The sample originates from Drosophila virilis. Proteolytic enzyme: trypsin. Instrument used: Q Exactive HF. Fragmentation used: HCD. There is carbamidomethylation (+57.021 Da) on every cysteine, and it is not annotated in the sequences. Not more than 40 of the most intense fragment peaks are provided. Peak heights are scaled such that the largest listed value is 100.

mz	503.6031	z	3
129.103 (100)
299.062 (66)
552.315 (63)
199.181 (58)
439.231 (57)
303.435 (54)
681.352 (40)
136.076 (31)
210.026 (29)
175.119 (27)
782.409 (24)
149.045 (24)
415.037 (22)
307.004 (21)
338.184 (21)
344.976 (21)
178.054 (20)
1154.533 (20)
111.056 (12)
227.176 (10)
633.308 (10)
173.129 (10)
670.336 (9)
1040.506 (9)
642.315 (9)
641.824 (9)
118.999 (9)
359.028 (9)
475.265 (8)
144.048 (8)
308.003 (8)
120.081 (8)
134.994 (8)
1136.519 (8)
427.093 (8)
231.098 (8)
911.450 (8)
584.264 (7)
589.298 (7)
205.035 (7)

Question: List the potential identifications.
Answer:
1. IIKNEETELTYR: 0.99

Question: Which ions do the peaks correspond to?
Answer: Imm-Y = 136.076, y(1) = 175.119, a(2) = 199.181, b(2) = 227.176, int ET = 231.098, y(2) = 338.184, y(3) = 439.231, y(4) = 552.315, y(10)-NH3++ = 633.308, y(10)++ = 641.824, y(5) = 681.352, y(6) = 782.409, y(7) = 911.450, y(8) = 1040.506, y(9)-H2O = 1136.519, y(9) = 1154.533

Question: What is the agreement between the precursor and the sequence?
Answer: The deviation from the calculated m/z of 503.6034 is -0.5 ppm.

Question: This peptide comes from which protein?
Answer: long-chain-fatty-acid--CoA ligase (Dvir\GJ21833, B4LNB5), residues 78 to 89.

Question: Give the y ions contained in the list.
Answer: y1, y2, y3, y4, y5, y6, y7, y8, y9 and y10.